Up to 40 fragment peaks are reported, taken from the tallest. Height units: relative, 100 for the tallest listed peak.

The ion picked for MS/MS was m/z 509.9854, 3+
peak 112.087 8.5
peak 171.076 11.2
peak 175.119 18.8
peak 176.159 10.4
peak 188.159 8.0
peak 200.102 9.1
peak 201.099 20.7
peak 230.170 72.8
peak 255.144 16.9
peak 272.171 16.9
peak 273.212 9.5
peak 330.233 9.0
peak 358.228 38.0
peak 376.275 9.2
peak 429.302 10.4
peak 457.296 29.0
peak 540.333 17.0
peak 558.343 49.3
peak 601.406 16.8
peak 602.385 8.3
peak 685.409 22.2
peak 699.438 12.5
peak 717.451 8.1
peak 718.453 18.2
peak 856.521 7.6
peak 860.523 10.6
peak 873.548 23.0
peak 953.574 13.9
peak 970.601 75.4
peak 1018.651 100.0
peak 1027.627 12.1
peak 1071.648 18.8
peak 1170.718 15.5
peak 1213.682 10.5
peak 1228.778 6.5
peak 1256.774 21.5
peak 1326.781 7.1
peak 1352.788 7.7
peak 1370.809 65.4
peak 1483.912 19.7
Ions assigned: y1+ +R (175.119), y2+ +P (272.171), y5+ +PFK(tmt) (873.548), y6+ +P (970.601), y7+ +T (1071.648), y8+ +V (1170.718), b1+ +(tmt)-Q (358.228), b2+ +V (457.296), b3+ +T (558.343), b7+ (1256.774), y2-NH3+ (255.144), y5-NH3+ (856.521), y6-NH3+ (953.574), b3-H2O+ (540.333), a1+ (330.233), a2+ (429.302), a7+ (1228.778), internal PFK(tmt) (602.385), internal PPFK(tmt) (699.438), immonium R-NH3 (112.087), tag ion (230.170)
Best candidate: (tmt)-QVTPPFK(tmt)PR [99%]
Formula: C66[13C]8H120N16[15N]2O16
Theoretical neutral mass: 1526.9339 Da
Mass error: +0.3 ppm
Bonds covered: 6 of 8
Protein match: Protein kinase C (NEMVEDRAFT_v1g202173, A7RU22)
Residues: 502-510
Order not fixed by the main ion series: P5-K7

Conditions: In terms of species, the sample is from Nematostella vectensis. Experimental condition: material: decellularized mesoglea (extracellular matrix). Cleaved with trypsin. The data come from Q Exactive.